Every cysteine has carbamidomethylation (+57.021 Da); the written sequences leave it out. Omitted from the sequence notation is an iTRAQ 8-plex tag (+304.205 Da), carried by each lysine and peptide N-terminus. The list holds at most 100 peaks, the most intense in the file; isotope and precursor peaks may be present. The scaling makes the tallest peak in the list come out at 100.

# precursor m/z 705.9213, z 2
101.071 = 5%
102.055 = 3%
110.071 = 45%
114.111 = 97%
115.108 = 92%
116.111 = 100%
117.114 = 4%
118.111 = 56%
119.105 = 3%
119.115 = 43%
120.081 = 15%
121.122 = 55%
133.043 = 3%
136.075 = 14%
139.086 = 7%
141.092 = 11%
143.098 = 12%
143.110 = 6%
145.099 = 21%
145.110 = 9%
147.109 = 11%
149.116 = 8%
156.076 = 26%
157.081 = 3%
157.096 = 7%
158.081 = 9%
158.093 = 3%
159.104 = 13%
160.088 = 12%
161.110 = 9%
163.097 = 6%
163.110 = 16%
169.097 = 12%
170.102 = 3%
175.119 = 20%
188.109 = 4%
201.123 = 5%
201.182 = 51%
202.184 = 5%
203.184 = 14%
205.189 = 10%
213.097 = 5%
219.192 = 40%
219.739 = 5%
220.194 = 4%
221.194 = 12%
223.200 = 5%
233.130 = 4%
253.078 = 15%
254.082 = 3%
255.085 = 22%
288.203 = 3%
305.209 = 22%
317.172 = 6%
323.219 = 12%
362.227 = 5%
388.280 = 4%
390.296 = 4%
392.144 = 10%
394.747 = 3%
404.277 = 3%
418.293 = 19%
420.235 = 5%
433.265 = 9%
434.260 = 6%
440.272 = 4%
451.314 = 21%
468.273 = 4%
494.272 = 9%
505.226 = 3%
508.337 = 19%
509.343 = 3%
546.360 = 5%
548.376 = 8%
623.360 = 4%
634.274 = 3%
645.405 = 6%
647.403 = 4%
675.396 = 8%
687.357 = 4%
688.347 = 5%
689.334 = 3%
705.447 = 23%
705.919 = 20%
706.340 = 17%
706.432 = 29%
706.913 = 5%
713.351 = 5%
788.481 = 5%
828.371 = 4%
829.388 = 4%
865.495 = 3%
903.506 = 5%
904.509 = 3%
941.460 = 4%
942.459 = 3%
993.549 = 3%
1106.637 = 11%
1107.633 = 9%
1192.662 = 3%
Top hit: IQEIDGK (fairly confident)
Modifications: only the fixed ones; Elemental formula: C48[13C]14H107N15[15N]2O19; Calculated mass: 1409.8340 Da; Mass error: -4.2 ppm; Matched intensity: 43%; Cleavages seen: 6 of 6; From protein: Transcription initiation factor IIE subunit beta (C7M84_012396, A0A423SZE6); Taxon: Penaeus vannamei; Neutral mass: 1409.828 Da; Order taken from the database: none
Peak identities: reporter 116.11; reporter 114.11; reporter 115.11; reporter 118.11; reporter 121.12; reporter 119.12; y1 451.31; parent²⁺ 705.92; y2 508.34; b1 418.29; b3 675.40; b2 546.36; b4 788.48; b5 903.51; imm(Q) 101.07; reporter 117.11; a1 390.30; y3 623.36; a3 647.40; imm(E) 102.06; y6 993.55; y5 865.50; y2 isotope 509.34; b5 isotope 904.51; reporter 119.11

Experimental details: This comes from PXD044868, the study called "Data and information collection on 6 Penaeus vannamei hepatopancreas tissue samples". This one is from Penaeus vannamei. Experimental condition: material: hepatopancreas; treatment: white spot syndrome virus infection; time: 12 h post infection. The enzyme used for digestion was trypsin. The instrument was Q Exactive HF.